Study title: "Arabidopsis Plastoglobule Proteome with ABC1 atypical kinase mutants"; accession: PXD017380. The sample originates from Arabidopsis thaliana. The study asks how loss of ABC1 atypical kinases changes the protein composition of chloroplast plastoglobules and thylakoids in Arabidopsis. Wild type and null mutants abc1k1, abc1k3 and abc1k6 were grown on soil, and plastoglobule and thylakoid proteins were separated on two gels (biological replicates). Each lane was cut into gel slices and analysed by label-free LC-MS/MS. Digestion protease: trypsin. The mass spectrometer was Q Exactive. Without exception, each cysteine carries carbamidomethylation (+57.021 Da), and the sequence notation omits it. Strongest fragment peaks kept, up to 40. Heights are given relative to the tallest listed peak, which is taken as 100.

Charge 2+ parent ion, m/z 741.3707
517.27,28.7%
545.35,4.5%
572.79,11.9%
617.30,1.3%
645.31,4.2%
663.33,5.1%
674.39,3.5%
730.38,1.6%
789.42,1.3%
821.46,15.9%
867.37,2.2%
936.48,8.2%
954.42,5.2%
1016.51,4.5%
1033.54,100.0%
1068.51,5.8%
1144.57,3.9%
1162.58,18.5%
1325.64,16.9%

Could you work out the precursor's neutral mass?
M = (m/z − 1.00728) × 2 = 1480.727 Da.

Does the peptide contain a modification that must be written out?
Nope.

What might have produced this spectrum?
GVYEPDFEKLER (confidence 99%)

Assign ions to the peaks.
517.27 is y8(2+), 572.79 is y9-H2O(2+), 617.30 is internal-PDFEK, 645.31 is b11-H2O(2+), 663.33 is y10(2+), 674.39 is y5, 730.38 is internal-PDFEKL, 821.46 is y6, 936.48 is y7, 1016.51 is y8-NH3, 1033.54 is y8, 1144.57 is y9-H2O, 1162.58 is y9, 1325.64 is y10

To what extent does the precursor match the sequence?
With a calculated m/z of 741.3672, the error comes to +4.7 ppm.

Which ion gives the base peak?
For m/z 1033.54, the assignment is y8: the last 8 residues (PDFEKLER), charge 1+.